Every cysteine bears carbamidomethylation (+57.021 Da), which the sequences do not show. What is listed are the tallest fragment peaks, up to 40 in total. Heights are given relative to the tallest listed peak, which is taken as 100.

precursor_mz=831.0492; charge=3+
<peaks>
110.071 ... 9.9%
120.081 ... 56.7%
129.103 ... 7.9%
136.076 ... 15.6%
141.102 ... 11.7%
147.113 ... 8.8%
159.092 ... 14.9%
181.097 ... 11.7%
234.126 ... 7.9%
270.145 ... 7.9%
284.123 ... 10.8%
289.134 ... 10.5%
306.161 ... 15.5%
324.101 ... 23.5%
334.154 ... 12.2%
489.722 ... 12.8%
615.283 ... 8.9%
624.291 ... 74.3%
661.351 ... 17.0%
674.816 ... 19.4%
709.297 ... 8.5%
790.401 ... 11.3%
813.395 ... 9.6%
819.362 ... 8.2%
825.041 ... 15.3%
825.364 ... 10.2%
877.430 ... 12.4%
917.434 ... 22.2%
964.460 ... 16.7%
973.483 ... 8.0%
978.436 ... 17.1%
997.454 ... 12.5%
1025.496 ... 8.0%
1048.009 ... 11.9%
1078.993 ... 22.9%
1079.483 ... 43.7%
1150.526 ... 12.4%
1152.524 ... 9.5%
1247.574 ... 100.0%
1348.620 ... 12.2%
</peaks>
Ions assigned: imm F 120.081; y1-H2O 129.103; imm Y 136.076; y1 147.113; int(TPA) 270.145; int(PAD) 284.123; b2 324.101; y13-H2O 2+ 615.283; y13 2+ 624.291; y7 661.351; y14 2+ 674.816; b6 709.297; y8 790.401; prec-H2O 3+ 825.041; prec-NH3 3+ 825.364; y9 877.430; y10 964.460; b9-H2O 978.436; y11 1079.483; y12 1150.526; y13 1247.574; y14 1348.620
Peptide candidates:
#1 YCINSASLSFTPADSSEAEGSGIK | 0.90
Modified residues: only the fixed ones
Formula: C105H163N27O41S
Theoretical neutral mass: 2490.1220 Da
Precursor error: +1.5 ppm
Explained intensity: 70%
Backbone bonds with an ion: 11 of 23
Protein: Methionine-R-sulfoxide reductase B3, mitochondrial (Msrb3, Q8BU85)
Residues: 217-240
Neutral mass: 2490.126 Da

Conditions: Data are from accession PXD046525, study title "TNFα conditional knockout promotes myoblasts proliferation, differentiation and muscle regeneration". Taxonomy: Mus musculus. Nuclear/cytoplasmic protein kit extraction, sonication, acetone precipitation, trypsin digestion, DTT/IAA; nanoLC (EASY-nLC 1200, 25 cm C18, 90 min gradient) on Orbitrap Exploris 480 with FAIMS (-45/-65 V), DDA top-25 HCD. The sample: material: primary myoblasts; genotype: floxed control (Tnf flox); time: 2 days differentiation; extract: cytoplasmic protein fraction. Enzyme used for proteolysis: trypsin. The fragmentation method was HCD, and the measurements were made on Orbitrap Exploris 480.